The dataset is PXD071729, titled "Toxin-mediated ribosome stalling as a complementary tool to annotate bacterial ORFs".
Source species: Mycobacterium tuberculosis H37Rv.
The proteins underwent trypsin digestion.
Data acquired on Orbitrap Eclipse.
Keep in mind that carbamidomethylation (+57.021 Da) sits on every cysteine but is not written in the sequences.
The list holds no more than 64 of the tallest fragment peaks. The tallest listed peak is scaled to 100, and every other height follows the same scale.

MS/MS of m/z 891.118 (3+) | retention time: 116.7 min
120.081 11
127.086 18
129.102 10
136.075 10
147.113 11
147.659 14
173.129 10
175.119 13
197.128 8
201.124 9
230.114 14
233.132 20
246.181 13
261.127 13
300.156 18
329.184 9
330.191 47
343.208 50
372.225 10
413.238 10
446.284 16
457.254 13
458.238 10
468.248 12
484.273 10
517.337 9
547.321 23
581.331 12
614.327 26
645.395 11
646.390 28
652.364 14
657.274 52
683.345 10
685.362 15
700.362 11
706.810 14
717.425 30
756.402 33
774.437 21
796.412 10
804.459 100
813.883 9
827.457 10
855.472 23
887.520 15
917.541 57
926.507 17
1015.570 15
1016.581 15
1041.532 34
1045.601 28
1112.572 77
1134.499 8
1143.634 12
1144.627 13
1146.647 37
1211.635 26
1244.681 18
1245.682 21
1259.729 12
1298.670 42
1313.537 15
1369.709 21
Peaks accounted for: y1 (175.119), y5 (547.321), y6 (646.390), y7 (717.425), y8 (804.459), y9 (917.541), y10 (1045.601), y11 (1146.647), y12 (1259.729), b2 (261.127), b10 (1313.537), b10^2+ (657.274), b11^2+ (706.810), b2-CH4SO (197.128), a2 (233.132), internal-QIS (329.184), immonium Y (136.075)
Proposed sequence: M[Oxidation]IEEDKYCIDVLTQISAVTSALR, high
Formula: C114H191N29O40S2
Explained intensity: 35%
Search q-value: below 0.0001
Probable co-eluting peptide: ADLLASVADAVAAGVDPAR, 2+, precursor 891.47. Ions: b3 (300.156), y3 (343.208), b4 (413.238), y4 (458.238), b5 (484.273), y6 (614.327), y7 (685.362), y8 (756.402), y9 (855.472), y10 (926.507), y11 (1041.532), y12 (1112.572), y13 (1211.635), y14 (1298.670), y15 (1369.709)